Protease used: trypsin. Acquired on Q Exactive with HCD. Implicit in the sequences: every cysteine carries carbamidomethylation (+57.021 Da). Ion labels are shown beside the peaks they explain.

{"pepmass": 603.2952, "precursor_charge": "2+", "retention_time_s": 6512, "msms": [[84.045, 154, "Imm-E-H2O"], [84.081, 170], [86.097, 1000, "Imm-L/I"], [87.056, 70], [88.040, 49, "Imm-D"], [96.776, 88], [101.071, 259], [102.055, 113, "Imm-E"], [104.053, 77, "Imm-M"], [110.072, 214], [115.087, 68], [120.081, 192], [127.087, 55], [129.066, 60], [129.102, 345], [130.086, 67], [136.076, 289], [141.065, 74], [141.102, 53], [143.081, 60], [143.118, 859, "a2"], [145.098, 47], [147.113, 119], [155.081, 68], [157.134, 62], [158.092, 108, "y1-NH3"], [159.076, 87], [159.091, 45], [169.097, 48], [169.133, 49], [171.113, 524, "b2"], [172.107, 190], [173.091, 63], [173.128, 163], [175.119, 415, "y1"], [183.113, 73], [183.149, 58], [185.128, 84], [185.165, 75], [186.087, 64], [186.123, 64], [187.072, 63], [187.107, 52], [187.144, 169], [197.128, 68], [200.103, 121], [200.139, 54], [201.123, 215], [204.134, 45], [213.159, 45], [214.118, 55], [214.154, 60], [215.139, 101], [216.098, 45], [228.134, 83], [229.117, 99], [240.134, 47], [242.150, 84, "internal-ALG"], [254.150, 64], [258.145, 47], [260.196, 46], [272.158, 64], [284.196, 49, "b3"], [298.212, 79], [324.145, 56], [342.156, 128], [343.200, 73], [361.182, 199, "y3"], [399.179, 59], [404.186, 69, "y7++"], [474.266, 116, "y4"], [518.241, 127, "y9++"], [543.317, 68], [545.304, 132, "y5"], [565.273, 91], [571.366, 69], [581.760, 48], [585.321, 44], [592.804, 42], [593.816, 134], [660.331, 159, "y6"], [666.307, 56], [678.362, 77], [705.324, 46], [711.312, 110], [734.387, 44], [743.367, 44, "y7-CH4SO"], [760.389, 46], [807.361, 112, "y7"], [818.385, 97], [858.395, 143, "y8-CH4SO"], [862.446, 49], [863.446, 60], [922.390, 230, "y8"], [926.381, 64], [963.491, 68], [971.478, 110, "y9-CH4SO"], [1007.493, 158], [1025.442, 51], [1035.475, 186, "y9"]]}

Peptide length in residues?
Residue count: 11.

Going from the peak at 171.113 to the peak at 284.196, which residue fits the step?
Taking the difference yields 113.083, in agreement with leucine or isoleucine (L/I), residue mass 113.084.

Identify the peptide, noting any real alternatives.
AVLDM[Oxidation]DALGER, confident, 99%

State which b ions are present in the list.
b2 and b3.

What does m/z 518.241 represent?
The annotation at m/z 518.241 is y9++, which stands for the last 9 residues (LDMDALGER), charge 2+.

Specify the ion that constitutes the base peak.
m/z 86.097 is due to Imm-L/I, that is, the immonium ion of leucine or isoleucine.

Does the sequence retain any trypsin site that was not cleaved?
Count: 0.